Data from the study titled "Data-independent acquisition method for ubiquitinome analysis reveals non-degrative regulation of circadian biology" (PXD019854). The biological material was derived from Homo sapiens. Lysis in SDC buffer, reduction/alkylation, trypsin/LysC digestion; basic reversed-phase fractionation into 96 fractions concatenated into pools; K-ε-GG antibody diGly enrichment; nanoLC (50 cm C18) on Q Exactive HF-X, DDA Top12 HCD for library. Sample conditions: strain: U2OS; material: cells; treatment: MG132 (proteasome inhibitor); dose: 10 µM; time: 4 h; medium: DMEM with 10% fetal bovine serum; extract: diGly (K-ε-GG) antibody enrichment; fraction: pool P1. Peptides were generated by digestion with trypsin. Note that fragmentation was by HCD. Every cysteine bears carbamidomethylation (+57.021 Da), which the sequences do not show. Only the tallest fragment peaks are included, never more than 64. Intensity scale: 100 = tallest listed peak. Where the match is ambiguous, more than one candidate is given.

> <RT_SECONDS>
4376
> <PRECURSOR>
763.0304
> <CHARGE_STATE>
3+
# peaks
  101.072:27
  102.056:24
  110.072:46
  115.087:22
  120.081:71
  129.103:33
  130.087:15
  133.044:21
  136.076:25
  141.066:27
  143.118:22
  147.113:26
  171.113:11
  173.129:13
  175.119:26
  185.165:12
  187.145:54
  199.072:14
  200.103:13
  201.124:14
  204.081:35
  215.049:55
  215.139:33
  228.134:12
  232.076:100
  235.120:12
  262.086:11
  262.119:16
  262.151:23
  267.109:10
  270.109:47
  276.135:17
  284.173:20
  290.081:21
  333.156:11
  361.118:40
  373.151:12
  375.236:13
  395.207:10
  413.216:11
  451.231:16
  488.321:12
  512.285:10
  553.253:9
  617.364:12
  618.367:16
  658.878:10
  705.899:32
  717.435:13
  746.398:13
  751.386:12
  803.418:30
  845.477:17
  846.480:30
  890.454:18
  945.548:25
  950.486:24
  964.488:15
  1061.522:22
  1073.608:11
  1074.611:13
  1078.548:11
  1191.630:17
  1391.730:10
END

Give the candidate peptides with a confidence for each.
ACEFGGFQAQIQFGPHVEHK
How sure: very high

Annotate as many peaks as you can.
147.113: y(1) +K; 284.173: y(2) +H; 413.216: y(3) +E; 512.285: y(4) +V; 746.398: y(6) +PH; 803.418: y(7) +G; 950.486: y(8) +F; 1078.548: y(9) +Q; 1191.630: y(10) +I; 890.454: y(16)^2+; 232.076: b(2) +AC; 361.118: b(3) +E; 129.103: y(1)-H2O; 130.087: y(1)-NH3; 395.207: y(3)-H2O; 1061.522: y(9)-NH3; 751.386: y(13)-NH3^2+; 204.081: a(2); 262.119: internal FGG; 333.156: internal GFQ; 101.072: immonium Q; 102.056: immonium E; 110.072: immonium H; 120.081: immonium F; 133.044: immonium C(cam)

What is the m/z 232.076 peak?
The m/z 232.076 peak is b(2), meaning the first 2 residues (AC), charge 1+.